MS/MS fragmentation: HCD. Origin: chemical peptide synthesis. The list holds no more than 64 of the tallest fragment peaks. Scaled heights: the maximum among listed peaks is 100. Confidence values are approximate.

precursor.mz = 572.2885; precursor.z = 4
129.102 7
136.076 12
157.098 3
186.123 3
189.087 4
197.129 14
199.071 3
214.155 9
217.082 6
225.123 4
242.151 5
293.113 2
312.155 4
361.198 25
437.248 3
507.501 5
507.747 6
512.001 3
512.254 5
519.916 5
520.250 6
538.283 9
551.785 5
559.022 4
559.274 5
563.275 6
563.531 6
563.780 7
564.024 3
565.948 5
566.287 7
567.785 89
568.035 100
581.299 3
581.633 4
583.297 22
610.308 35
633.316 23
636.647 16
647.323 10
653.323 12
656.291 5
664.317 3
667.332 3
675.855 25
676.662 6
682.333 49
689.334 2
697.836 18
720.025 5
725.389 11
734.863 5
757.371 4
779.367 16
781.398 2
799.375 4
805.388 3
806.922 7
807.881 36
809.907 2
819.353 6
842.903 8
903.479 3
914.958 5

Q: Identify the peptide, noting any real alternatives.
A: {"QLSESEYVGKPRQPNPDWR": "very strong"}

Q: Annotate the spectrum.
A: y2 (361.20); y9++ (583.30); y11++ (675.86); y12++ (725.39); y13++ (806.92); y13+++ (538.28); y14+++ (581.30); y15++ (914.96); y15+++ (610.31); y16+++ (653.32); y17+++ (682.33); y17++++ (512.00); y18+++ (720.03); b2 (242.15); b2-NH3 (225.12); b3-NH3 (312.16); b6-H2O (656.29); b7-H2O (819.35); a2 (214.16); parent-H2O++++ (567.79); parent-NH3++++ (568.04); VG-CO internal (129.10); VG internal (157.10); GK internal (186.12); SE-CO internal (189.09); SE-H2O internal (199.07); SE internal (217.08); EY internal (293.11); immonium Y (136.08); y17++++ M+1 (512.25); y14+++ M+1 (581.63)